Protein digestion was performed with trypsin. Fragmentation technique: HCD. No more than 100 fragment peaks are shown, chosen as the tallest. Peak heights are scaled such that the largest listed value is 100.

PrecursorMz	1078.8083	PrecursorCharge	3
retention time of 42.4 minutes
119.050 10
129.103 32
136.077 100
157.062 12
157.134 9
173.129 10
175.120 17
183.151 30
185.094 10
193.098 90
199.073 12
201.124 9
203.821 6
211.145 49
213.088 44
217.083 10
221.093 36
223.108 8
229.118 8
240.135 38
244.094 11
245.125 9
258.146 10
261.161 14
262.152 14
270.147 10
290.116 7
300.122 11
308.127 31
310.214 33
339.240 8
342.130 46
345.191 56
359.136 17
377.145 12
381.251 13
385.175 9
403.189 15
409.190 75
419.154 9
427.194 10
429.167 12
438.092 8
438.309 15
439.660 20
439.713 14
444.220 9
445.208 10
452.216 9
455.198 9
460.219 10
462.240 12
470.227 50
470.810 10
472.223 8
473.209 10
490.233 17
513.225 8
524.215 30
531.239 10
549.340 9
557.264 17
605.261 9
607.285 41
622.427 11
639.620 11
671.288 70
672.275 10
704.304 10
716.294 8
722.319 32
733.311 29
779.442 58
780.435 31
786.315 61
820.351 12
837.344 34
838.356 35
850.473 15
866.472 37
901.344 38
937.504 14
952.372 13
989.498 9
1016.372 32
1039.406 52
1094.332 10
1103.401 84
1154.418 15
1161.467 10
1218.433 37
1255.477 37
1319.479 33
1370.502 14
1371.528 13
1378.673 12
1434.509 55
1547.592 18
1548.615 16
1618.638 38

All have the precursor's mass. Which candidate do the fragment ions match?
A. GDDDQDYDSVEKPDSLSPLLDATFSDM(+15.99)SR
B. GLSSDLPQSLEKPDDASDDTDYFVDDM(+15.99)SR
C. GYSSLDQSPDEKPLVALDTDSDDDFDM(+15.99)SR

Choice C, GYSSLDQSPDEKPLVALDTDSDDDFDM(+15.99)SR. The matched b and y ions number 4 for A, 5 for B and 16 for C.

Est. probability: 0.99
Peak annotations: y1 = 175.12, y2 = 262.15, y3 = 409.19, y4 = 524.22, y5 = 671.29, y6 = 786.32, y7 = 901.34, y8 = 1016.37, y9 = 1103.40, y10 = 1218.43, y11 = 1319.48, y12 = 1434.51, y13 = 1547.59, y14 = 1618.64, b2 = 221.09, b3 = 308.13, y2-NH3 = 245.13, y3-CH4SO = 345.19, y4-CH4SO = 460.22, y5-CH4SO = 607.29, y6-CH4SO = 722.32, y7-CH4SO = 837.34, y8-CH4SO = 952.37, y9-CH4SO = 1039.41, y11-CH4SO = 1255.48, y12-CH4SO = 1370.50, b3-H2O = 290.12, b4-H2O = 377.15, b5-H2O = 490.23, b6-H2O = 605.26, b8-H2O = 820.35, a2 = 193.10, int SL-CO = 173.13, int PL-CO = 183.15, int SP = 185.09, int DT-H2O = 199.07, int SL = 201.12, int PL = 211.15, int PD = 213.09, int DT = 217.08, int LD = 229.12, int EK-H2O = 240.14, int DQ = 244.09, int EK = 258.15, int SPD = 300.12, int PLV = 310.21, int KPL = 339.24, int PDE = 342.13, int PLVA = 381.25, int SSLD = 403.19, int SPDE = 429.17, int KPLV = 438.31, int PDEK = 470.23, immonium Y = 136.08